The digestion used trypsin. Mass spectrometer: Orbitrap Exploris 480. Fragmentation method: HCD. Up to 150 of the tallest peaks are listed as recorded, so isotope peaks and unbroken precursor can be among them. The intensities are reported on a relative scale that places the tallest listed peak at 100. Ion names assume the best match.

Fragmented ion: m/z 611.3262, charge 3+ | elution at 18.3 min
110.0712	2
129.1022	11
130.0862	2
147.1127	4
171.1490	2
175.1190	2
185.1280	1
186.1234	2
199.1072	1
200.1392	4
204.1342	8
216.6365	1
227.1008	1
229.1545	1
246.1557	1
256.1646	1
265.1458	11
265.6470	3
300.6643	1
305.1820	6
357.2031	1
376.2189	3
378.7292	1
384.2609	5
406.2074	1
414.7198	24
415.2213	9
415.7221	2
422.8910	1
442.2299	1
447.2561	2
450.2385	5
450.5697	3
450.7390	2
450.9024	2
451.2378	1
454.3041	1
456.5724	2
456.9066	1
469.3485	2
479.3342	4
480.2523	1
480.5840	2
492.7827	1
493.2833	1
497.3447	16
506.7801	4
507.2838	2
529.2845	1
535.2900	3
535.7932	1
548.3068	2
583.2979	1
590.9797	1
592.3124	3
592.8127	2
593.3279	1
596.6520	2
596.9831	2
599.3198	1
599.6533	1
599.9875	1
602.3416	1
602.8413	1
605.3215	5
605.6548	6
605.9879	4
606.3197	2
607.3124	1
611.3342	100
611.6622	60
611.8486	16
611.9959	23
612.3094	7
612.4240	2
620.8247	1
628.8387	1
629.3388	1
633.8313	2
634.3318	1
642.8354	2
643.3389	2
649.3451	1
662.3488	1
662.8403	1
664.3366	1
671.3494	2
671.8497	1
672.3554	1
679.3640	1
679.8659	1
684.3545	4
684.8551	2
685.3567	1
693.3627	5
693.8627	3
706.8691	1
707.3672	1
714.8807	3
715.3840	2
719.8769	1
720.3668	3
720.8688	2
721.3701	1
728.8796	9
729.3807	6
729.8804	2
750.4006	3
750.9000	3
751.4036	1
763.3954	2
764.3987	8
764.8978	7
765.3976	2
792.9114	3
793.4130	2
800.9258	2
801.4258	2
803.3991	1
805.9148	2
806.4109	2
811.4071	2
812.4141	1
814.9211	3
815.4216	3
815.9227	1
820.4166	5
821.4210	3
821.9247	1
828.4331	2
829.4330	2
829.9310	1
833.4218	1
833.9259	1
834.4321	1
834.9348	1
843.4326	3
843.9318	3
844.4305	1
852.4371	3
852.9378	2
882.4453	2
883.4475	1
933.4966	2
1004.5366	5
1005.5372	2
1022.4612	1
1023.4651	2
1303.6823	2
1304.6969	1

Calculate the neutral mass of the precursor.
1830.957 Da, the result of (m/z minus 1.00728) times 3.

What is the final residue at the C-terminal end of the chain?
Lysine (K)

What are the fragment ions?
y1 at 147.1127; y2 at 204.1342; y3 at 305.1820; y4 at 376.2189; y5 at 447.2561; y6 at 548.3068; y7 at 649.3451; y8 at 763.3954; y9 at 820.4166; y10 at 933.4966; y11 at 1004.5366; y14 at 1303.6823; b4 at 529.2845; b4^2 at 265.1458; b5^2 at 300.6643; b6^2 at 357.2031; b7 at 828.4331; b7^2 at 414.7198; b8^2 at 450.2385; b9^2 at 506.7801; b10^2 at 535.2900; b11^2 at 592.3124; b12^2 at 642.8354; b13^2 at 693.3627; b14^2 at 728.8796; b15^2 at 764.3987; b16^2 at 814.9211; b17^2 at 843.4326; y1-H2O at 129.1022; y1-NH3 at 130.0862; y2-H2O at 186.1234; b5-NH3 at 583.2979; b7-NH3 at 811.4071; b7-NH3^2 at 406.2074; b8-NH3 at 882.4453; b12-H2O^2 at 633.8313; b13-H2O^2 at 684.3545; b14-H2O^2 at 719.8769; b14-NH3^2 at 720.3668; b16-H2O^2 at 805.9148; b17-H2O^2 at 834.4321; prec-H2O^3 at 605.3215; prec-NH3^3 at 605.6548; AL internal at 185.1280; b4^2 iso1 at 265.6470; b7^2 iso1 at 415.2213; b7^2 iso2 at 415.7221; b8^2 iso1 at 450.7390; b8^2 iso2 at 451.2378; b9^2 iso1 at 507.2838; b10^2 iso1 at 535.7932; b11^2 iso1 at 592.8127; prec-NH3^3 iso1 at 605.9879; prec-NH3^3 iso2 at 606.3197; b12-H2O^2 iso1 at 634.3318; b12^2 iso1 at 643.3389; b13-H2O^2 iso1 at 684.8551; b13-H2O^2 iso2 at 685.3567; b13^2 iso1 at 693.8627; b14-NH3^2 iso1 at 720.8688; b14-NH3^2 iso2 at 721.3701; b14^2 iso1 at 729.3807; b14^2 iso2 at 729.8804; b15^2 iso1 at 764.8978; b15^2 iso2 at 765.3976; b16-H2O^2 iso1 at 806.4109; b7-NH3 iso1 at 812.4141; b16^2 iso1 at 815.4216; b16^2 iso2 at 815.9227; y9 iso1 at 821.4210; b7 iso1 at 829.4330; b17-H2O^2 iso1 at 834.9348; b17^2 iso1 at 843.9318; b17^2 iso2 at 844.4305; b8-NH3 iso1 at 883.4475; y11 iso1 at 1005.5372; y14 iso1 at 1304.6969

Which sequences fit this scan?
{"RRTDALDALGNTTAATGK": "high"}

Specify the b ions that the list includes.
b4, b5, b6, b7, b8, b9, b10, b11, b12, b13, b14, b15, b16 and b17.

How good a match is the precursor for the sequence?
Since the calculated m/z is 611.3255, the error works out to +1.1 ppm.

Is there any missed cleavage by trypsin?
The enzyme failed to cut after R1 and R2, giving a count of 2.